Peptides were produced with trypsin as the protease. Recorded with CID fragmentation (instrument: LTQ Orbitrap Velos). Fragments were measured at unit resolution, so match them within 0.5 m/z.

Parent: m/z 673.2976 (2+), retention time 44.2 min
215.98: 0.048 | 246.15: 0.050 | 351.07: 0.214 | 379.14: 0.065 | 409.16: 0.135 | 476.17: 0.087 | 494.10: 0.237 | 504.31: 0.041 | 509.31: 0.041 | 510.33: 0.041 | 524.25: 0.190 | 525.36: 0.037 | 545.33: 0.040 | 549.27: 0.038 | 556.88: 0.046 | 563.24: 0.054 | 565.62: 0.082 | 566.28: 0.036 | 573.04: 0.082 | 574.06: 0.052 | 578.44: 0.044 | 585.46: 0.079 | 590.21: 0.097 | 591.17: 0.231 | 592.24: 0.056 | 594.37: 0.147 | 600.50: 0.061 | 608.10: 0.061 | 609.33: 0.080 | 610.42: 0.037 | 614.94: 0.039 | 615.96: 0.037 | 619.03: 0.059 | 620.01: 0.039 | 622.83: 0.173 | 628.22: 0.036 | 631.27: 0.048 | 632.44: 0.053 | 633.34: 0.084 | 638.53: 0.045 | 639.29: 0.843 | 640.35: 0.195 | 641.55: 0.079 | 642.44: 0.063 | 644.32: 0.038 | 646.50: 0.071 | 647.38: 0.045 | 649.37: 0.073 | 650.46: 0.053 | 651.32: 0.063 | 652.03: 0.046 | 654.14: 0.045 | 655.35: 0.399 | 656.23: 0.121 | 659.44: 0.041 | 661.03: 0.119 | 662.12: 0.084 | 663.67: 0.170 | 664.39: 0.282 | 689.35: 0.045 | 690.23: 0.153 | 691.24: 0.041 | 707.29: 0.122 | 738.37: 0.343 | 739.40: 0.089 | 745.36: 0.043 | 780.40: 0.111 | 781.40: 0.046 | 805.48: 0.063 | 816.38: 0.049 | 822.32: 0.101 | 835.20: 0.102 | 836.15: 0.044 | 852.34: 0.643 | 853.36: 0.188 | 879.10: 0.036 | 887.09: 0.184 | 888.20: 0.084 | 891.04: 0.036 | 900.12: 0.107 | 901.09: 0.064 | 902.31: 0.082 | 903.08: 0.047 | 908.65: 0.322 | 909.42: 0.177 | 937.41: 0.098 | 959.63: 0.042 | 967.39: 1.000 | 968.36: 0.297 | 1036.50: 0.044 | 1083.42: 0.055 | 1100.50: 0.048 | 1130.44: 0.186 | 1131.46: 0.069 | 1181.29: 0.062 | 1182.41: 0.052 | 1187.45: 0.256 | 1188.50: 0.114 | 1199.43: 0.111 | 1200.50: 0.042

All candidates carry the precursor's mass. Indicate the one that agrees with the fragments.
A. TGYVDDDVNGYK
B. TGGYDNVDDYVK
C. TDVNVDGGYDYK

Option B.

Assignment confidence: 0.99
Identified fragments: y2 +VK at 246.15, y3 +Y at 409.16, y4 +D at 524.25, y5 +D at 639.29, y6 +V at 738.37, y7 +N at 852.34, y8 +D at 967.39, y9 +Y at 1130.44, y9++ at 565.62, y10 +G at 1187.45, y10++ at 594.37, y11++ +G at 622.83, b3 +TGG at 215.98, b4 +Y at 379.14, b5 +D at 494.10, b6 +N at 608.10, b7 +V at 707.29, b8 +D at 822.32, b9 +D at 937.41, b10 +Y at 1100.50, b11 +V at 1199.43, b5-H2O at 476.17, b6-H2O at 590.21, b6-NH3 at 591.17, b7-NH3 at 690.23, b10-NH3 at 1083.42, a4 at 351.07, precursor-H2O++ at 664.39, y4 isotope at 525.36, b6-NH3 isotope at 592.24, y5 isotope at 640.35, b7-NH3 isotope at 691.24, y6 isotope at 739.40, y7 isotope at 853.36, y8 isotope at 968.36, y9 isotope at 1131.46, y10 isotope at 1188.50, b11 isotope at 1200.50